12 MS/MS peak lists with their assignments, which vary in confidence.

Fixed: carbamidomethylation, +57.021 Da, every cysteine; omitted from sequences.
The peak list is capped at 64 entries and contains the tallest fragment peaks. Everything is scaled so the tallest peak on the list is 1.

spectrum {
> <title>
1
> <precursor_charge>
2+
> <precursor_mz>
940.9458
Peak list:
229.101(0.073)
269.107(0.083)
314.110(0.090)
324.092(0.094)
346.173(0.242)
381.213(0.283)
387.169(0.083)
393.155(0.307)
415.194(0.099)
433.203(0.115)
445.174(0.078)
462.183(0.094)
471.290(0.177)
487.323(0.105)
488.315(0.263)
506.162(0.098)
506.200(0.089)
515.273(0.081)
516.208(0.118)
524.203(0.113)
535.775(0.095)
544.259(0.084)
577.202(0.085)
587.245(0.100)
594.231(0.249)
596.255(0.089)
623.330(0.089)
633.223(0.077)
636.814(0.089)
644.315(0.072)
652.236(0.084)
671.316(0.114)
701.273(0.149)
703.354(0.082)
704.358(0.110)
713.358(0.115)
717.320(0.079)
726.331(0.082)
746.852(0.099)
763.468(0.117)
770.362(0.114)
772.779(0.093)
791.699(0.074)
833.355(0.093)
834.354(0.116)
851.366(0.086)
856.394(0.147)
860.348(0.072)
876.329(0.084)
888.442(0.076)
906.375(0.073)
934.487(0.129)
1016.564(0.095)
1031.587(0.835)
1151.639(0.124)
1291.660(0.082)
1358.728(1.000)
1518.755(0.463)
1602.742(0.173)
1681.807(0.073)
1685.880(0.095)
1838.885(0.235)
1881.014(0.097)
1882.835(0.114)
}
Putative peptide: NFMNSPMAQADWVAK[Carbamyl]K (speculative, 20%); alternatively NFMNSPMAQADWVAKK[Carbamyl] (speculative, 15%)
The site of the modification is ambiguous.
Fragment annotation (best match): b3 393.16, y4-NH3 471.29, y4 488.32, b5-NH3 577.20, b5 594.23, b8-NH3 876.33, y14-NH3 1602.74

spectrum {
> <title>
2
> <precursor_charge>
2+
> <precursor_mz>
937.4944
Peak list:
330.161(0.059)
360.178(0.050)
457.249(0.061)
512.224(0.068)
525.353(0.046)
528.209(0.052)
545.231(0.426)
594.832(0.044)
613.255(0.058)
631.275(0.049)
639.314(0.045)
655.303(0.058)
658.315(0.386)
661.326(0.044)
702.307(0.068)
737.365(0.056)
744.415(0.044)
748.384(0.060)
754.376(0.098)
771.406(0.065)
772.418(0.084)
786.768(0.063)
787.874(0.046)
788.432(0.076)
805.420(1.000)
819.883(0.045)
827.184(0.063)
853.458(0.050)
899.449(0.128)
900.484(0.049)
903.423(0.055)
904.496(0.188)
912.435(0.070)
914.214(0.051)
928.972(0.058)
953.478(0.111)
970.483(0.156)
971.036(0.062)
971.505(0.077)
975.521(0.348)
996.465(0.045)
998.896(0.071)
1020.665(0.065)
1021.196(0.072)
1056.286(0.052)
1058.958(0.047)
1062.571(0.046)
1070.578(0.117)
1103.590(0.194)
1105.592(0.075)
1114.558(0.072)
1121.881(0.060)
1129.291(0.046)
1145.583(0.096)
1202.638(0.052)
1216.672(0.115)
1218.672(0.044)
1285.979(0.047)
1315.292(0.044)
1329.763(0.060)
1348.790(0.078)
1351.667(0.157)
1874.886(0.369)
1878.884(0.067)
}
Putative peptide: [Delta:H(2)C(2)]-QGFGELLQAVPLADSFR (tentative, 40%)
Fragment annotation: b5-NH3 528.21, b5 545.23, b6 658.32, b7-NH3 754.38, b7 771.41, y7 805.42, b8 899.45, y8 904.50, precursor-NH3 2+ 928.97, b9-NH3 953.48, b9 970.48, y9 975.52, y10 1103.59, y11 1216.67, y12 1329.76

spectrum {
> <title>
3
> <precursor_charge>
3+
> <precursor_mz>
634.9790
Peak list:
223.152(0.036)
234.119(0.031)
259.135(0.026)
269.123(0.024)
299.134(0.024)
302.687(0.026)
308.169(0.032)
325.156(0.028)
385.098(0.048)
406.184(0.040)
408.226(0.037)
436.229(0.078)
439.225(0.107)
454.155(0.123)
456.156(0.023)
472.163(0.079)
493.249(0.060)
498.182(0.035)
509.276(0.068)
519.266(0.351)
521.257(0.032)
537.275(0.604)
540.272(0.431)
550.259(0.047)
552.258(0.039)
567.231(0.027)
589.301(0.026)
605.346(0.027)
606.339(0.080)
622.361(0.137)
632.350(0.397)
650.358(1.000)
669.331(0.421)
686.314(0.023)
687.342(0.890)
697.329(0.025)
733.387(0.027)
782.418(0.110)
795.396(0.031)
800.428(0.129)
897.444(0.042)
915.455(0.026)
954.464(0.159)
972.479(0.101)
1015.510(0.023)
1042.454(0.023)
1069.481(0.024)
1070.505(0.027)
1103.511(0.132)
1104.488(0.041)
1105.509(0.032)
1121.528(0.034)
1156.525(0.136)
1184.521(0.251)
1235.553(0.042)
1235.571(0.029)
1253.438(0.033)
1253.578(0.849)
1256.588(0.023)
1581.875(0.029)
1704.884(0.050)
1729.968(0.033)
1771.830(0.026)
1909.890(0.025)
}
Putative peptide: unassigned

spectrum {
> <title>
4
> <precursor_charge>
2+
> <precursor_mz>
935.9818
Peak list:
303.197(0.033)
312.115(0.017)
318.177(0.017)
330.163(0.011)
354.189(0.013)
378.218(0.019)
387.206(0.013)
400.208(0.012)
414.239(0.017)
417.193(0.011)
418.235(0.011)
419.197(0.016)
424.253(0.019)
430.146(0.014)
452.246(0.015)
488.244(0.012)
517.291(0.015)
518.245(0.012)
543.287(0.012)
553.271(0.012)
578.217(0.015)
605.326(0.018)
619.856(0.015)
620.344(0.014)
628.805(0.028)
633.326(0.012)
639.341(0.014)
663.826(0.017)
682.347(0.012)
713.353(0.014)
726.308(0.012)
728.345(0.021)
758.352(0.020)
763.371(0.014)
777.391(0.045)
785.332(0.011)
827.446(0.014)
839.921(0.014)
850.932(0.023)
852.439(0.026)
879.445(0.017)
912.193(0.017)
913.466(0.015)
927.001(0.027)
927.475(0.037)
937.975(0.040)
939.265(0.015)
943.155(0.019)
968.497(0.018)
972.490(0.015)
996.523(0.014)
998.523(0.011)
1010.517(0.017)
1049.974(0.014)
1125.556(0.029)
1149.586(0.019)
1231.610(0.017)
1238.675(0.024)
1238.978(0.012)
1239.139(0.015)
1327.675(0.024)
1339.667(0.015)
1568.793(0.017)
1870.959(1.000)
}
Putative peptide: LGFSEVELVQMVVDGVK plus a sodium ion in place of a proton (+21.982 Da), site not determined (tentative, 40%)
Fragment annotation: y3 303.20, b3 318.18, b4-H2O 387.21, y4 418.24, y5 517.29, a6 605.33, b6 633.33, y14 2+ 777.39, y15 2+ 850.93, y16 2+ 879.45, precursor-NH3 2+ 927.48, b14 1568.79, precursor 1870.96

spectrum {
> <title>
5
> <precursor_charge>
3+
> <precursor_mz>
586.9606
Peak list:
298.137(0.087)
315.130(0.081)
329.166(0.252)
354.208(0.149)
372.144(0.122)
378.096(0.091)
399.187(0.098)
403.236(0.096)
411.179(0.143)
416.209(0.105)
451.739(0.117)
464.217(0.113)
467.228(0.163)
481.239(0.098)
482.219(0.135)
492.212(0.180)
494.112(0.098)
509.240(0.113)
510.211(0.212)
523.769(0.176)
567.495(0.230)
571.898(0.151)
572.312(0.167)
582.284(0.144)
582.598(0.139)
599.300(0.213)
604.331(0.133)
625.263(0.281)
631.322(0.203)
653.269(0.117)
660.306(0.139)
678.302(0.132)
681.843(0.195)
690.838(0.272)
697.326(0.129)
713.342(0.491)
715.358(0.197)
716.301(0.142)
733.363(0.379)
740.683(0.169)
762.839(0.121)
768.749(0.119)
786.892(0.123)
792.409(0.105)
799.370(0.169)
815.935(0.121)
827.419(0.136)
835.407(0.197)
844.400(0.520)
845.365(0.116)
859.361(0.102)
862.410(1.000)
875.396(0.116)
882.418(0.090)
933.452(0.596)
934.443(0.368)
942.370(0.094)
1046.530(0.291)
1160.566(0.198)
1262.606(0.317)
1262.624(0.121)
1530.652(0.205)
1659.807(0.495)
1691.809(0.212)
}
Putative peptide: VSD[Dehydrated]LTTNLAEEEEKAK (fair, 75%); alternatively VSDLT[Dehydrated]TNLAEEEEKAK (speculative, 5%); alternatively VS[Dehydrated]DLTTNLAEEEEKAK (speculative, 5%)
The site of the modification is ambiguous.
Fragment annotation (best match): int(SD[Dehydrated]L) 298.14, int(SD[Dehydrated]LT) 399.19, y8 2+ 467.23, y9 2+ 523.77, b6 599.30, y5 604.33, y11 2+ 631.32, y12 2+ 681.84, b7 713.34, y6-H2O 715.36, y6 733.36, y14 2+ 786.89, y7-H2O 844.40, y7 862.41, y8 933.45, y9 1046.53, y10 1160.57, y15 1659.81

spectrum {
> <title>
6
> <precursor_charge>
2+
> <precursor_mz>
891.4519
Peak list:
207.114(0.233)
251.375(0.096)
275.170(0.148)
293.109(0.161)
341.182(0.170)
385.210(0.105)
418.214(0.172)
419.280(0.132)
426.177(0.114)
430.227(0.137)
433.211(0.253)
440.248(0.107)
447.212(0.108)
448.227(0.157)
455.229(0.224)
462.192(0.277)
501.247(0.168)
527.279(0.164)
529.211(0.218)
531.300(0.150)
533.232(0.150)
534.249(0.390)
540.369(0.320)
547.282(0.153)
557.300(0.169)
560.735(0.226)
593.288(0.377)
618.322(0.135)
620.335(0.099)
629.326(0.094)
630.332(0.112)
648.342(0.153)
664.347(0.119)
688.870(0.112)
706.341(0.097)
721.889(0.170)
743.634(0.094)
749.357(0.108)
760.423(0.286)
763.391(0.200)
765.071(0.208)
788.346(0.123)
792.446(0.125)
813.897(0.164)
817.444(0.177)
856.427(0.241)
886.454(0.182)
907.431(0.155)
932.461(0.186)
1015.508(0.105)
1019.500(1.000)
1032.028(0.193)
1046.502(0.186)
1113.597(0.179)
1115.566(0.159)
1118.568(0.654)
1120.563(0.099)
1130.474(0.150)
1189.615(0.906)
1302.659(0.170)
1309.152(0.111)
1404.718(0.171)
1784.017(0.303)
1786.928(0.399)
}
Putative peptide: SFSGTLAVSDGLLSGNEK (good, 90%)
Fragment annotation: a2 207.11, y4 447.21, b5-H2O 462.19, y10-H2O 2+ 501.25, y5 534.25, b6 593.29, y6-H2O 629.33, y15-H2O 2+ 721.89, y7 760.42, b8 763.39, y8 817.44, y9 932.46, y10 1019.50, y11 1118.57, y12 1189.62

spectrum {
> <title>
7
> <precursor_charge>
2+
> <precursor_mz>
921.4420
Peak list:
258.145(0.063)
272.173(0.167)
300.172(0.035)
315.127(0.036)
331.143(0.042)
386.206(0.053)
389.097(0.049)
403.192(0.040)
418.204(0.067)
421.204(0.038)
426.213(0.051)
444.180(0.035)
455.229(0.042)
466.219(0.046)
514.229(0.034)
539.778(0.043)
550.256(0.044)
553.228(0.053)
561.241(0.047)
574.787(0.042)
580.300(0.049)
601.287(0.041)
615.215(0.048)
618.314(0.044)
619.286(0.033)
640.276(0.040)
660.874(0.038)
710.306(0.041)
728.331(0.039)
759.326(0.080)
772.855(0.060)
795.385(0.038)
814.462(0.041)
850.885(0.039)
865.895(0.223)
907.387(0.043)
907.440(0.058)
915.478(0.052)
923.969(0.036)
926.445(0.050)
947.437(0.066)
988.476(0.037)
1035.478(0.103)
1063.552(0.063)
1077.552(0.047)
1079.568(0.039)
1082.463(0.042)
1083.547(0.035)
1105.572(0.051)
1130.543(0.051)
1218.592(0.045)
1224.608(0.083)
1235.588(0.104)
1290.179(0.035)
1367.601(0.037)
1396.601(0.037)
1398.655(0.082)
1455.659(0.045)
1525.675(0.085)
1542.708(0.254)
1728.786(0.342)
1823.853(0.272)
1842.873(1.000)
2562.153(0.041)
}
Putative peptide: LWSGYSLLYFEGQEK with a sodium ion in place of a proton (+21.982 Da) (unlocalised) (good, 90%)
Fragment annotation: a2 272.17, b2 300.17, int(EGQ) 315.13, int(GYSL) 421.20, b4-H2O 426.21, y9 2+ 574.79, y12 2+ 728.33, y6 759.33, y8 1035.48, b9 1083.55, y9-H2O 1130.54, y10 1235.59, y11 1398.66, y12 1455.66, y13-NH3 1525.68, y13 1542.71, y14 1728.79

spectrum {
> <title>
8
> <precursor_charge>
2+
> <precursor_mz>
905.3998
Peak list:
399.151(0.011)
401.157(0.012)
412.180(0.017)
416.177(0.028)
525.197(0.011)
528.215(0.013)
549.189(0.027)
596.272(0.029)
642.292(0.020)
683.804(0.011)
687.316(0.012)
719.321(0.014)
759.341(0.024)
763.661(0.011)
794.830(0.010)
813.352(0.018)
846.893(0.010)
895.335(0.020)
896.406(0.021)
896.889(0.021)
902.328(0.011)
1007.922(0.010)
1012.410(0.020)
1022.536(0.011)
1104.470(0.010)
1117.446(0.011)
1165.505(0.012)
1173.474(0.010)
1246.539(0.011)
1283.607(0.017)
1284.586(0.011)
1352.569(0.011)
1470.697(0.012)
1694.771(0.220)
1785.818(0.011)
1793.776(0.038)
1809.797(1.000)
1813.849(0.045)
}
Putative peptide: DPEGQPGGELMLGGTDSK with a sodium ion in place of a proton (+21.982 Da); the site is not settled (tentative, 40%)
Fragment annotation: b4 399.15, y13 2+ 642.29, precursor-H2O 2+ 896.41, precursor-NH3 2+ 896.89, b12 1246.54, y13 1283.61, y17 1694.77, precursor 1809.80

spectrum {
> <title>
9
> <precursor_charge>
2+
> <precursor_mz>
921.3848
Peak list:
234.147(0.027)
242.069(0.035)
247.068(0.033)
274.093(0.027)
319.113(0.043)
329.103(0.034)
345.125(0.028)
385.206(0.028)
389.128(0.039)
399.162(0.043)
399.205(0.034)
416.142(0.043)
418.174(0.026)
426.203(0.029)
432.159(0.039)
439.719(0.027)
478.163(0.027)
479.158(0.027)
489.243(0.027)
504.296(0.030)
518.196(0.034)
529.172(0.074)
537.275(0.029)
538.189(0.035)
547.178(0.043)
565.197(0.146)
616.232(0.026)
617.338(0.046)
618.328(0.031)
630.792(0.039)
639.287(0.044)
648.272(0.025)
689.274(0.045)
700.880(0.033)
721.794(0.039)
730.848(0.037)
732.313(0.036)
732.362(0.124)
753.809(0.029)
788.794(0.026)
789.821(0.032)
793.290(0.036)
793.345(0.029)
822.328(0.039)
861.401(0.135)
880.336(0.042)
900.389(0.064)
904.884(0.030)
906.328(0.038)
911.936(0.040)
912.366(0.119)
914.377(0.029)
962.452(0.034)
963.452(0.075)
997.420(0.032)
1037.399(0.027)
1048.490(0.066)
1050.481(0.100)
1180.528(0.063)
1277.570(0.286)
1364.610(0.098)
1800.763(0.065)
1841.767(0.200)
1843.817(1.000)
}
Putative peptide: SGSMDSPMSTEN[Deamidated]NSQLR (fair, 80%); alternatively SGSMDSPMSTENN[Deamidated]SQLR (speculative, 10%)
The site of the modification is ambiguous.
Fragment annotation (best match): b4-H2O 345.13, b5 478.16, b6-H2O 547.18, b6 565.20, y5 617.34, y11-NH3 2+ 630.79, y11 2+ 639.29, y6 732.36, b8 793.29, y7 861.40, precursor-H2O 2+ 912.37, y8 962.45, y10 1180.53, y11 1277.57, y12 1364.61, precursor 1841.77

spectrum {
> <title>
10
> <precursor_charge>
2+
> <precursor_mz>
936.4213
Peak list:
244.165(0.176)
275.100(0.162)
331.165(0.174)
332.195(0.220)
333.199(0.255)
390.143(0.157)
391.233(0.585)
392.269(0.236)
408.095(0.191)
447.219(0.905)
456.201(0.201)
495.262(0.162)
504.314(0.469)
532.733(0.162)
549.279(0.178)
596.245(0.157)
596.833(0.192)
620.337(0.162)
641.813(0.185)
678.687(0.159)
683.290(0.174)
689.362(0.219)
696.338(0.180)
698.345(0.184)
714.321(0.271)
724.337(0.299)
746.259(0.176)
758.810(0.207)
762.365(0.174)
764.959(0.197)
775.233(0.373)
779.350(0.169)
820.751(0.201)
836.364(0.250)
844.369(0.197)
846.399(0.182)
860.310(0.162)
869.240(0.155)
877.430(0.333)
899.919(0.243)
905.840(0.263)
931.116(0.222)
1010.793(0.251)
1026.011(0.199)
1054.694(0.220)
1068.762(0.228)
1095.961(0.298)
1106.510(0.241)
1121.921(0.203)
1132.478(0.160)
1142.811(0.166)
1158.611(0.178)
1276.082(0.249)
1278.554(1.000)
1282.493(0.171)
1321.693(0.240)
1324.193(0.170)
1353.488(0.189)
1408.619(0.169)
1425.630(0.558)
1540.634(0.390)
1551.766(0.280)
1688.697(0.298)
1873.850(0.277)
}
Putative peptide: ALFDFN[Deamidated]GNDEEDLPFK (good, 95%)
Fragment annotation: b3 332.20, y3 391.23, b4 447.22, y4 504.31, y14 2+ 844.37, y7 877.43, y9 1106.51, y11 1278.55, y12 1425.63, y13 1540.63

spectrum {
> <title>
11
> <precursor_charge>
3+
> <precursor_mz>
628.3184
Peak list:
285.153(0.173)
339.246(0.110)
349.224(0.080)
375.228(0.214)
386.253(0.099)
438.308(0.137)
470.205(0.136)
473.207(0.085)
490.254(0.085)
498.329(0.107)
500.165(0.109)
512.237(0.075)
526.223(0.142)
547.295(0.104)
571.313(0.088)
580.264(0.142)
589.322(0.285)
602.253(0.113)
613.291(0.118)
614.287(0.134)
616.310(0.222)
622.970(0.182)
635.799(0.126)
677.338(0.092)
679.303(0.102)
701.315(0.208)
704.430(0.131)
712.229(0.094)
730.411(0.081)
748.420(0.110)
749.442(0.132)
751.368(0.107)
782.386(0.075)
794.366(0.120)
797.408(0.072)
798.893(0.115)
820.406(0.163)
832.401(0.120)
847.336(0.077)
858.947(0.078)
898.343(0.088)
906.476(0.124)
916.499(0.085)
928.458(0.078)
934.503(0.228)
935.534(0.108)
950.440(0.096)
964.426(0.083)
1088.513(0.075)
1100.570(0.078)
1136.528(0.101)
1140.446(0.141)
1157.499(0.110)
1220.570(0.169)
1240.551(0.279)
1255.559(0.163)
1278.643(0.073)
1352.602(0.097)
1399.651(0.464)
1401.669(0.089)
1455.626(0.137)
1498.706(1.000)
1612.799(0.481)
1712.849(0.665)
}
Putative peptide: GLTLVELWEGSSVDDIK + a sodium ion in place of a proton (+21.982 Da) (site open) (good, 90%)
Fragment annotation: y3 375.23, y4 490.25, y5-H2O 571.31, y5 589.32, y11 2+ 635.80, y14-H2O 2+ 797.41, y8 820.41, y10 1157.50, y12 1399.65, y13 1498.71, y15 1712.85

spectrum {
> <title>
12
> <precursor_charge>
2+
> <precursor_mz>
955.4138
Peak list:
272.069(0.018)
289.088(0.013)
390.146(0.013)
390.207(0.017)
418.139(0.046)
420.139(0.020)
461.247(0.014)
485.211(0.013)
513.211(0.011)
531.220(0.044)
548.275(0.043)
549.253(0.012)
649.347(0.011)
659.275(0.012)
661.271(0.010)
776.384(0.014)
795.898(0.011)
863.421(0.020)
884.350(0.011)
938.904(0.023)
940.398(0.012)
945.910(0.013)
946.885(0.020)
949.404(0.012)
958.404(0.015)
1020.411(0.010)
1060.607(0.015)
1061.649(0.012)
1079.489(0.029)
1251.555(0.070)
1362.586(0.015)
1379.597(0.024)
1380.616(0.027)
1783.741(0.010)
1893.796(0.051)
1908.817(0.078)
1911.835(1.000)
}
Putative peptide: CQEIQN[Deamidated]GSESEVSASQR (good, 95%)
Fragment annotation: b2-NH3 272.07, a3 390.15, y3 390.21, b3 418.14, y4 461.25, b4-H2O 513.21, b4 531.22, y5 548.28, b5 659.28, y7 776.38, y8 863.42, precursor-NH3 2+ 946.89, y10 1079.49, y13 1379.60

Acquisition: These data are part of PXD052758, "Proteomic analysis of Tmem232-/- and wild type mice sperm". This one is from Mus musculus. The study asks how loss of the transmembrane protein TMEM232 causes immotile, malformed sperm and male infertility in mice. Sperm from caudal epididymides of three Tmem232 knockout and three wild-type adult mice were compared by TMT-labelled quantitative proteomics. Peptides were produced with trypsin as the protease. Data were collected on timsTOF Pro. Processing: isotope clusters collapsed and converted to charge 1; other peaks left as measured.